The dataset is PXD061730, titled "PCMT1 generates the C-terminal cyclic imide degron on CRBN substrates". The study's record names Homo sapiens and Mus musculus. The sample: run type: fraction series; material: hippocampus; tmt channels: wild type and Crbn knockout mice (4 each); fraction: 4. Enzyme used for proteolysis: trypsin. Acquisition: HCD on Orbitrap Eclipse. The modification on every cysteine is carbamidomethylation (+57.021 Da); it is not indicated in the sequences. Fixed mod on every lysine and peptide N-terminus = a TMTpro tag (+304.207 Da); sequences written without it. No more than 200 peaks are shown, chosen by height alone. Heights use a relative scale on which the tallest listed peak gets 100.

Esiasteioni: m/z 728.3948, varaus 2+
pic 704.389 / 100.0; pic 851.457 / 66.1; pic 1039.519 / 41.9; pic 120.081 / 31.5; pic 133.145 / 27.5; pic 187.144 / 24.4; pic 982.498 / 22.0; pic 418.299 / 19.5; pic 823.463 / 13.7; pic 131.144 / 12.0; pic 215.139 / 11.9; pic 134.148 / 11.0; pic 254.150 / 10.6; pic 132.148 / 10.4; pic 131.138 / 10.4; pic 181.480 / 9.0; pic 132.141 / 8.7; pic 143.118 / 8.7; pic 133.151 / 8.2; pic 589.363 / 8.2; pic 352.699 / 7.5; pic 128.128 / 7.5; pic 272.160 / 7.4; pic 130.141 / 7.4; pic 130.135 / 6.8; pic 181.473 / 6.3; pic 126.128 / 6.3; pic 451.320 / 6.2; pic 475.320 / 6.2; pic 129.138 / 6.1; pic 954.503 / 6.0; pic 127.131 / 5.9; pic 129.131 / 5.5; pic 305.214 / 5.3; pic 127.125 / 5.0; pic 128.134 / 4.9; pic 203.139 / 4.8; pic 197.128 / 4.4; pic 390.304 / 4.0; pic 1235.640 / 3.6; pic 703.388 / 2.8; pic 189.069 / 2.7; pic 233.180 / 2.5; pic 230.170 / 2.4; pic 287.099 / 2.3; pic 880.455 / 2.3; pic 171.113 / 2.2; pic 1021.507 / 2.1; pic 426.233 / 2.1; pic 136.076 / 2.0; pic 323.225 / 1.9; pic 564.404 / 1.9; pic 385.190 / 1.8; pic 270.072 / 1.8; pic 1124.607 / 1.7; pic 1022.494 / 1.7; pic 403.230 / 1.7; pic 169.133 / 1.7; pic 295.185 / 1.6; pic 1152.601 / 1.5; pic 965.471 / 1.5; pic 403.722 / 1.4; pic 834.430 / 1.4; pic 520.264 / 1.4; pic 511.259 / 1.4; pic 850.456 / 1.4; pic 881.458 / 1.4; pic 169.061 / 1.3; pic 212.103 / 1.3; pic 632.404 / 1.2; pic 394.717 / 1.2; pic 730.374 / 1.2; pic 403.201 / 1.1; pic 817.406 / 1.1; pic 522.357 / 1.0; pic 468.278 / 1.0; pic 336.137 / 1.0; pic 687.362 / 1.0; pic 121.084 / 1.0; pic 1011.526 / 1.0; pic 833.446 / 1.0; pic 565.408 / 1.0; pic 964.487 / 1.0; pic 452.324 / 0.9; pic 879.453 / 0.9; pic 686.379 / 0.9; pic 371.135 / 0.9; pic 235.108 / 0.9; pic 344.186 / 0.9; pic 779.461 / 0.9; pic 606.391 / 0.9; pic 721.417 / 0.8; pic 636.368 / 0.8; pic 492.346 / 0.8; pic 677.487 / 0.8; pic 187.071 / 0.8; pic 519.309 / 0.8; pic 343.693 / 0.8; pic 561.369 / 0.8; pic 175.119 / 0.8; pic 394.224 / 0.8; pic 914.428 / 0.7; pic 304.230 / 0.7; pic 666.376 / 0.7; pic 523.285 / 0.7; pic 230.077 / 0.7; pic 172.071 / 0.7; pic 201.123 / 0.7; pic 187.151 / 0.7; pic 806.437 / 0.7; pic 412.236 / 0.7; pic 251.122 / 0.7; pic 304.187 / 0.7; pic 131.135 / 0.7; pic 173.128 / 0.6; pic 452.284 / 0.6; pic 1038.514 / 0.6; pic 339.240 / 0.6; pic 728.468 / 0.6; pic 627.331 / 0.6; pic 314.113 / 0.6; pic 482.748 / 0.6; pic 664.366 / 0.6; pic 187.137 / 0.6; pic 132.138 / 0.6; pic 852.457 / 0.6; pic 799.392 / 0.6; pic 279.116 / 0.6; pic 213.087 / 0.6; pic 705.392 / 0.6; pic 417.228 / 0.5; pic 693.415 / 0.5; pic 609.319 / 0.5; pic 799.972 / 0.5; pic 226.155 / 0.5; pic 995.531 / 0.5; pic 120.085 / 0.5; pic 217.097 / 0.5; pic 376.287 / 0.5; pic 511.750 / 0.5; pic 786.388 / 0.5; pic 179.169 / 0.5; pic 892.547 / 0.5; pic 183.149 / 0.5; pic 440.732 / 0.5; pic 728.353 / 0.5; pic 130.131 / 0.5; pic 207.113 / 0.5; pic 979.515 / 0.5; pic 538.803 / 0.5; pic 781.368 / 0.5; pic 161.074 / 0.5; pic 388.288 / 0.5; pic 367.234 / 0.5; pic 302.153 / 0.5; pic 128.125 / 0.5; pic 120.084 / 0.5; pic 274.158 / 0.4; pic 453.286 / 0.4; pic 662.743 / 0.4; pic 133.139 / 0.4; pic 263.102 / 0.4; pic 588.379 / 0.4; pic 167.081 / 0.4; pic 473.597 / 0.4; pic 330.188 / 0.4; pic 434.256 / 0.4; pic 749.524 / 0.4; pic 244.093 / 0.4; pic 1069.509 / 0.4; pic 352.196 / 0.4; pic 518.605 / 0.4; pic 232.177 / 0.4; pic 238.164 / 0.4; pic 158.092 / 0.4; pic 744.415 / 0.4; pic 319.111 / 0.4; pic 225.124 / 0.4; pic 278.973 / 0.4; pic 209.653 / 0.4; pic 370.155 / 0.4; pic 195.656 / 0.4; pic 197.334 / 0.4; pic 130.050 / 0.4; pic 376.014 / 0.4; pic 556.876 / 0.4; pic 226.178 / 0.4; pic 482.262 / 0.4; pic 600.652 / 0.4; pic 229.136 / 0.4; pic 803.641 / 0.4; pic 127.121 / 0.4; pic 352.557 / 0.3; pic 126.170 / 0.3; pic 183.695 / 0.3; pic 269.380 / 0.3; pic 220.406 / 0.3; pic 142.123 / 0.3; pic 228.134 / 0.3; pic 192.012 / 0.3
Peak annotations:
m/z 203.14: y2+ +LA
m/z 304.19: y3+ +T
m/z 418.30: b1+ +L
m/z 475.32: b2+ +G
m/z 589.36: b3+ +N
m/z 704.39: b4+ +D
m/z 851.46: b5+ +F
m/z 982.50: b6+ +M
m/z 1039.52: b7+ +G
m/z 1152.60: b8+ +I
m/z 686.38: b4-H2O+
m/z 687.36: b4-NH3+
m/z 833.45: b5-H2O+
m/z 834.43: b5-NH3+
m/z 964.49: b6-H2O+
m/z 965.47: b6-NH3+
m/z 1021.51: b7-H2O+
m/z 1022.49: b7-NH3+
m/z 1235.64: b9-H2O+
m/z 390.30: a1+
m/z 561.37: a3+
m/z 823.46: a5+
m/z 954.50: a6+
m/z 1011.53: a7+
m/z 1124.61: a8+
m/z 143.12: GI-CO internal
m/z 161.07: MG-CO internal
m/z 171.11: GI internal
m/z 172.07: GN internal
m/z 187.14: IT-CO internal
m/z 189.07: MG internal
m/z 197.13: IT-H2O internal
m/z 215.14: IT internal
m/z 230.08: ND internal
m/z 235.11: DF-CO internal
m/z 251.12: FM-CO internal
m/z 254.15: GIT-H2O internal
m/z 263.10: DF internal
m/z 272.16: GIT internal
m/z 279.12: FM internal
m/z 287.10: GND internal
m/z 302.15: MGI internal
m/z 336.14: FMG internal
m/z 403.20: MGIT internal
m/z 120.08: Imm-F
m/z 305.21: tag ion
m/z 126.13: reporter
m/z 127.12: reporter
m/z 127.13: reporter
m/z 127.13: reporter
m/z 128.13: reporter
m/z 128.13: reporter
m/z 128.13: reporter
m/z 129.13: reporter
m/z 129.14: reporter
m/z 130.13: reporter
m/z 130.14: reporter
m/z 130.14: reporter
m/z 131.14: reporter
m/z 131.14: reporter
m/z 131.14: reporter
m/z 132.14: reporter
m/z 132.14: reporter
m/z 132.15: reporter
m/z 133.14: reporter
m/z 133.15: reporter
m/z 133.15: reporter
m/z 134.15: reporter
m/z 121.08: Imm-F M+1
m/z 705.39: b4+ M+1
m/z 852.46: b5+ M+1
Proposed peptides: {"LGNDFMGITLA": "confident, 99%"}
Formula: C59[13C]7H107N13[15N]2O19S
Precursor mass error: -0.9 ppm
Share of listed intensity explained: 82%
Measured neutral mass: 1454.775 Da
Specificity: one end was not made by the enzyme